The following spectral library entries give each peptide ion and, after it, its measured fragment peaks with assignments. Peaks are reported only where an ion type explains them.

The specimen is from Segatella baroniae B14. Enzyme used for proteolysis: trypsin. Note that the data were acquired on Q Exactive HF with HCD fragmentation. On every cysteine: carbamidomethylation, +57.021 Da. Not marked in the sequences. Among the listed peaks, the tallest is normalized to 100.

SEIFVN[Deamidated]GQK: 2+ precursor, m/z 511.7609
(72.08 10) [imm V]
(84.04 4) [imm E-H2O]
(84.08 15) [imm K-NH3]
(86.10 74) [imm L/I]
(102.06 9) [imm E]
(120.08 18) [imm F]
(129.10 17) [y1-H2O]
(130.09 8) [y1-NH3]
(147.11 14) [y1]
(173.06 4) [internal-N[Deamidated]G]
(186.09 3) [internal-GQ]
(189.09 79) [a2]
(217.08 100) [b2]
(233.16 15) [internal-IF-CO]
(257.16 4) [y2-H2O]
(258.14 5) [y2-NH3]
(261.16 10) [internal-IF]
(275.17 5) [y2]
(301.12 8) [internal-N[Deamidated]GQ]
(330.17 16) [b3]
(332.19 28) [y3]
(400.18 3) [internal-VN[Deamidated]GQ]
(429.21 6) [y4-H2O]
(430.19 7) [y4-NH3]
(447.22 63) [y4]
(529.27 3) [y5-NH3]
(546.29 38) [y5]
(693.36 48) [y6]
(806.44 21) [y7]
P(correct): 0.99

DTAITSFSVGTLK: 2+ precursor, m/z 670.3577
(120.08 7) [imm F]
(129.10 8) [y1-H2O]
(130.09 5) [y1-NH3]
(147.11 9) [y1]
(157.13 13) [internal-AI-CO]
(173.09 3) [internal-TA]
(185.13 5) [internal-AI]
(187.14 6) [internal-IT-CO]
(189.09 16) [a2]
(197.13 3) [internal-IT-H2O]
(199.07 65) [b2-H2O]
(215.14 7) [internal-IT]
(217.08 16) [b2]
(260.20 6) [y2]
(270.11 97) [b3-H2O]
(286.17 4) [internal-TAI]
(288.12 46) [b3]
(361.24 8) [y3]
(373.21 6) [a4]
(400.25 5) [y4-H2O]
(401.20 8) [b4]
(418.27 22) [y4]
(502.25 4) [b5]
(517.33 11) [y5]
(604.37 18) [y6]
(751.43 19) [y7]
(820.45 3) [y8-H2O]
(838.47 41) [y8]
(921.50 9) [y9-H2O]
(939.51 100) [y9]
(1052.60 21) [y10]
(1123.63 9) [y11]
P(correct): 0.99

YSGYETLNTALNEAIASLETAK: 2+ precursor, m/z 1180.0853
(193.10 9) [internal-GY-CO]
(218.15 7) [y2]
(221.09 7) [internal-GY]
(251.10 8) [b2]
(290.11 21) [b3-H2O]
(293.11 11) [internal-YE]
(308.12 16) [b3]
(319.20 19) [y3]
(350.13 8) [internal-GYE]
(430.23 9) [y4-H2O]
(437.17 16) [internal-SGYE]
(443.19 25) [a4]
(448.24 25) [y4]
(471.19 7) [b4]
(561.33 21) [y5]
(648.36 49) [y6]
(673.28 6) [a6]
(683.27 20) [b6-H2O]
(701.27 8) [b6]
(719.39 75) [y7]
(786.36 7) [a7]
(796.35 21) [b7-H2O]
(814.35 13) [b7]
(832.48 31) [y8]
(903.52 34) [y9]
(1012.43 7) [b9-NH3]
(1029.45 6) [b9]
(1032.56 30) [y10]
(1082.48 8) [b10-H2O]
(1083.47 7) [b10-NH3]
(1129.57 7) [y11-NH3]
(1146.60 71) [y11]
(1259.68 68) [y12]
(1330.72 71) [y13]
(1413.75 9) [y14-H2O]
(1431.77 57) [y14]
(1527.79 17) [y15-H2O]
(1528.79 31) [y15-NH3]
(1545.81 100) [y15]
(1658.89 37) [y16]
(1759.95 35) [y17]
(1889.00 16) [y18]
P(correct): 0.99